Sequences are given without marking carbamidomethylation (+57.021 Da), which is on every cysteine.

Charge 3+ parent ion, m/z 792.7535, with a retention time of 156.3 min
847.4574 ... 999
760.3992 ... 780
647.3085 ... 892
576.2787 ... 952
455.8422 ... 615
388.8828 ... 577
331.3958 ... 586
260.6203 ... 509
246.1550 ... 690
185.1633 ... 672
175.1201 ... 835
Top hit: IPTAGLHQWVVDLWLAAGSDAR (confidence 60%)
Peak identities:
* 175.1201 = y(1)
* 246.1550 = y(2)
* 576.2787 = y(6)
* 647.3085 = y(7)
* 760.3992 = y(8)

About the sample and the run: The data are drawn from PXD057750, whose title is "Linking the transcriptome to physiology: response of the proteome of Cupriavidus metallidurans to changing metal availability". Sample origin: Cupriavidus metallidurans CH34. Recorded for this sample: medium: Tris-buffered mineral salt medium with sodium gluconate. The digestion used trypsin. Run on Orbitrap Exploris 480, fragmented with HCD.